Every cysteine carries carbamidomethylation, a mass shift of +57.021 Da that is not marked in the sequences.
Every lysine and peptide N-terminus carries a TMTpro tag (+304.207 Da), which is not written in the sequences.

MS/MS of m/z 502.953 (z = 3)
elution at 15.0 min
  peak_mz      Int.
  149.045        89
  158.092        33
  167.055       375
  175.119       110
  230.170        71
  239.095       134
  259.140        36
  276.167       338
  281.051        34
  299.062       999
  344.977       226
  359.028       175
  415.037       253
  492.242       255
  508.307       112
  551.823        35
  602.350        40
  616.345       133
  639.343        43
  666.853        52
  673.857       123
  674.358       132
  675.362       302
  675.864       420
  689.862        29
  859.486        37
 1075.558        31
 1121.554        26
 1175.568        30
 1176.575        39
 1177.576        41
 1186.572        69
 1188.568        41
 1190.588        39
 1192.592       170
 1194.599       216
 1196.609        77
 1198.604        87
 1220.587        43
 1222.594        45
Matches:
1) YKDSETR (0.99)
Modifications: only the fixed ones | Molecular formula: C53[13C]14H109N13[15N]4O21 | Monoisotopic mass: 1505.8335 Da | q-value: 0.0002 | Precursor neutral mass: 1505.837 Da | Residues whose order the peaks leave open: Y1-D3
Annotation: 158.092 y1-NH3+; 175.119 y1+; 259.140 y2-NH3+; 276.167 y2+; 492.242 y4+; 508.307 b3++; 551.823 b4++; 616.345 b5++

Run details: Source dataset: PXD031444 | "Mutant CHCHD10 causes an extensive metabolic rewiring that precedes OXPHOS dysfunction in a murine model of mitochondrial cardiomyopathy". This sample is of Mus musculus origin. Digestion of the proteins employed trypsin. Acquisition: HCD on Orbitrap Fusion Lumos.